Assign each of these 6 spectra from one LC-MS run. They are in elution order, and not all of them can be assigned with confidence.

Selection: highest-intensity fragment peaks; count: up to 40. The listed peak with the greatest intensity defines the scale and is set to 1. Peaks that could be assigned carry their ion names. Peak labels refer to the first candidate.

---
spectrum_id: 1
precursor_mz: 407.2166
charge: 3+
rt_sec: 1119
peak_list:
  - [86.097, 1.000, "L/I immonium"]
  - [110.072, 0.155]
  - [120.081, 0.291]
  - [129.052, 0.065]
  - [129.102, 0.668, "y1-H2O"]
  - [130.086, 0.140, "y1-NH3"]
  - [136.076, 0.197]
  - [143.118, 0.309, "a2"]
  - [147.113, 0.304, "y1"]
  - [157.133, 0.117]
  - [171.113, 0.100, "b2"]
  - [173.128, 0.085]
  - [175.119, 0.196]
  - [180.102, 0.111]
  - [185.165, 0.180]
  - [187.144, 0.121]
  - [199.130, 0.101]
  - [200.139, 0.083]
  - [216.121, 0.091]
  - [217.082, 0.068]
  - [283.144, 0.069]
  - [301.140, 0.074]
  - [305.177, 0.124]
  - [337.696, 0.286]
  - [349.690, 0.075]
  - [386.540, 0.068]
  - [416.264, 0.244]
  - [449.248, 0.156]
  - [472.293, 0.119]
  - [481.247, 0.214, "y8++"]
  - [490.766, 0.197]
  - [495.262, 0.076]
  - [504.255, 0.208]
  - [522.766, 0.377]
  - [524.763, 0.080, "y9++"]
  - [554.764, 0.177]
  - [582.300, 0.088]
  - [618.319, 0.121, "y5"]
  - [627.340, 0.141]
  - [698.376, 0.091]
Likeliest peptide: AVSETLGEERK as its M+1 isotope (moderate, 75%)

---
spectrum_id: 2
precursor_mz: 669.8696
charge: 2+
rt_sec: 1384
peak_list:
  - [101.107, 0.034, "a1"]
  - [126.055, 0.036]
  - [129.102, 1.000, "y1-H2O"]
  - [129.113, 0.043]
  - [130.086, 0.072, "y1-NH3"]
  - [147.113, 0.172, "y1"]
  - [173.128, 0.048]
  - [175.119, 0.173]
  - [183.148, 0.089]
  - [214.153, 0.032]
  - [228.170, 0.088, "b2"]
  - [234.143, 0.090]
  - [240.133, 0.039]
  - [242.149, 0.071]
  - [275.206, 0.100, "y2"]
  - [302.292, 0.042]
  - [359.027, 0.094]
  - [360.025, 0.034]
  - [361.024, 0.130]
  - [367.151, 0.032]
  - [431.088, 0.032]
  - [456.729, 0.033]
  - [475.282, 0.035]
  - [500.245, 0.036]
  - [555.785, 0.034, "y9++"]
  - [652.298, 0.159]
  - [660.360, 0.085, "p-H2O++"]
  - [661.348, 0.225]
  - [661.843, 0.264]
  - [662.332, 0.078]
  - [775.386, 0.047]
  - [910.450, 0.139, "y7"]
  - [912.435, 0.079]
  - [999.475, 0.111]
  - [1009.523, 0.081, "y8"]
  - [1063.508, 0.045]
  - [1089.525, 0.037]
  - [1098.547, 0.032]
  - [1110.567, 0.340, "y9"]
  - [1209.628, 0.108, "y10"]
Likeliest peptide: KVTVYDEVEKK as its M+1 isotope (very strong, 99%)
Modified residues: none
Matched intensity: 51%
Bond coverage: 6 of 10

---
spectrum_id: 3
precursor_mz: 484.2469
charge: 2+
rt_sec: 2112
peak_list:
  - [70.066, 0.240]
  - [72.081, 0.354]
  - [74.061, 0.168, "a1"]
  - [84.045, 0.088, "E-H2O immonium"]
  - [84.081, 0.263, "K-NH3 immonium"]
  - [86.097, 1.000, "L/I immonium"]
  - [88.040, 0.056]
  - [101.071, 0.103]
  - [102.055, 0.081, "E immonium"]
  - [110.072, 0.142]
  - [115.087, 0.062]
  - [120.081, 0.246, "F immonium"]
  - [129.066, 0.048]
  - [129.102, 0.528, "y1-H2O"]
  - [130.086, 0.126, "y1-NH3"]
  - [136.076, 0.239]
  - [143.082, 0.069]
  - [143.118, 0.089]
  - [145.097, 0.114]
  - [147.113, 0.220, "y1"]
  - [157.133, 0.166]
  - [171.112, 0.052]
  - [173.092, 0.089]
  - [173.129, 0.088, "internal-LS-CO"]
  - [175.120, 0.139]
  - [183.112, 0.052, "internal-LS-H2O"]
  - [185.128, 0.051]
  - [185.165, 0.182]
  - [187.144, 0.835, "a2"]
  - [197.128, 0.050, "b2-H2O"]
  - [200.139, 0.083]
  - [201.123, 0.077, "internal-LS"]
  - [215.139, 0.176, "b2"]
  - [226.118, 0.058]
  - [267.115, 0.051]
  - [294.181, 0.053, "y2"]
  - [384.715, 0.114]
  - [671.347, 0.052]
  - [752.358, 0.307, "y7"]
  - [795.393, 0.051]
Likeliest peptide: TLSGENAFK as its M+1 isotope (weak, 50%)

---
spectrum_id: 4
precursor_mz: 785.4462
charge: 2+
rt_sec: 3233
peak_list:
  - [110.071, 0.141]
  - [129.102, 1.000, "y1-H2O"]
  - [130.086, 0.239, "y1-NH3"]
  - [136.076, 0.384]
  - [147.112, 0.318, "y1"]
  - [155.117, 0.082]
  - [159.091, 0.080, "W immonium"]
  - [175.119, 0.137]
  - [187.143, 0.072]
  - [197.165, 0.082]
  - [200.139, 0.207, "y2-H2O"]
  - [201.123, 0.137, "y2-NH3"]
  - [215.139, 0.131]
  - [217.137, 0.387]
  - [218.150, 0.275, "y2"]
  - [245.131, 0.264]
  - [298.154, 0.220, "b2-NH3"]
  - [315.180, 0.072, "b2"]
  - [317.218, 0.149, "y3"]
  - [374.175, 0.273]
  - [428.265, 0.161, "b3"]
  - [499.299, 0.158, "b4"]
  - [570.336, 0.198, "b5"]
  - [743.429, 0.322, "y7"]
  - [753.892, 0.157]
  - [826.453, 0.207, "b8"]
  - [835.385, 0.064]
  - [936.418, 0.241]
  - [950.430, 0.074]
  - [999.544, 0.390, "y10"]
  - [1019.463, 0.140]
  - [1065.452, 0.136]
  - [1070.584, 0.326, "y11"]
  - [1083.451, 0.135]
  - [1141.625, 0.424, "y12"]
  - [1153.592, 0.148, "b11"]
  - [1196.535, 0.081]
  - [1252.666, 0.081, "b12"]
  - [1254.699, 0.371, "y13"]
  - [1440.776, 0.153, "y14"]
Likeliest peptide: KWLAAGAQPTEVVAK as its M+1 isotope (very strong, 99%)
Modified residues: none
Matched intensity: 65%
Bond coverage: 10 of 14

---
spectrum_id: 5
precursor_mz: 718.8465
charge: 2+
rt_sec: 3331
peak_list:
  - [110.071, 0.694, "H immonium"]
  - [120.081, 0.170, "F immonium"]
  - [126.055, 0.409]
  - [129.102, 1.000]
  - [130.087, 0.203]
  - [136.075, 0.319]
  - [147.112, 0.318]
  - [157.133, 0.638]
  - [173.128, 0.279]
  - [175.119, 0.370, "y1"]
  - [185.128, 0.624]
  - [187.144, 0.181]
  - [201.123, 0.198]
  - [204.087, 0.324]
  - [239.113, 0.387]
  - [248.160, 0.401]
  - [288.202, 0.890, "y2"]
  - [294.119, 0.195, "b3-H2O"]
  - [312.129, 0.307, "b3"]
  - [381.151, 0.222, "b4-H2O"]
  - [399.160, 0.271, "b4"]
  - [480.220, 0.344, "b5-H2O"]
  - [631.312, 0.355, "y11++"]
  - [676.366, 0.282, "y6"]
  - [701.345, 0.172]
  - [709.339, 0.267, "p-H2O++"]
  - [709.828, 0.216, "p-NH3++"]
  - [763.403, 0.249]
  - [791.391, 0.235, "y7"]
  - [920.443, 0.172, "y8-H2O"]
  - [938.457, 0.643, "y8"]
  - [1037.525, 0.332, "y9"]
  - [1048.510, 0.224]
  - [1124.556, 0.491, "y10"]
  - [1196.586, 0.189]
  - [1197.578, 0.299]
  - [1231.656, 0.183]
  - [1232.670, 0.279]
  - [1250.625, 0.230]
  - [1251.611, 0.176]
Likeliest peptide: SSHSVFDTTADLR as its M+1 isotope (very strong, 99%)
Modified residues: none
Matched intensity: 47%
Bond coverage: 8 of 12

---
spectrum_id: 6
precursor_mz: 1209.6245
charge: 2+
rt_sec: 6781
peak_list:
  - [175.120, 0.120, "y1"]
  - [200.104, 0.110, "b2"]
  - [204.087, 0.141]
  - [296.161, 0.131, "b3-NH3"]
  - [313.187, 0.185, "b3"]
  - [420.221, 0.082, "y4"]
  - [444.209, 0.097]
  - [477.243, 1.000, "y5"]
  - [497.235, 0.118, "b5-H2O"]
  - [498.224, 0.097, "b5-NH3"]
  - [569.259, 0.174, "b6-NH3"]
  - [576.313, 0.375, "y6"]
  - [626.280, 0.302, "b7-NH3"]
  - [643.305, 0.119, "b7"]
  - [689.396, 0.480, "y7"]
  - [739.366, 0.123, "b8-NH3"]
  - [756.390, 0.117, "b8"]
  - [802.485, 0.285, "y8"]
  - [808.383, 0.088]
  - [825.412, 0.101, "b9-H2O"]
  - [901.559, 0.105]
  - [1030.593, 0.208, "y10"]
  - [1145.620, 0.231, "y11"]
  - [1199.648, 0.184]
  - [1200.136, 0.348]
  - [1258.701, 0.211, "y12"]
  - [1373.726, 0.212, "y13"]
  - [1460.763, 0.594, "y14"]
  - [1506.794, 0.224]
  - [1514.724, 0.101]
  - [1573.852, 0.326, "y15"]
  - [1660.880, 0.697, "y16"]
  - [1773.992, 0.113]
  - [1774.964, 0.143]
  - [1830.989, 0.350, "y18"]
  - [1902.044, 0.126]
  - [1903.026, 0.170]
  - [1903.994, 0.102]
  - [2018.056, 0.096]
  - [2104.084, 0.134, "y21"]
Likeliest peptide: QALSDAGLSLSDIDEVILVGGSTR as its M+2 isotope (strong, 90%)
Modified residues: none
Matched intensity: 77%
Bond coverage: 17 of 23

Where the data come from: Proteolysis was carried out with trypsin.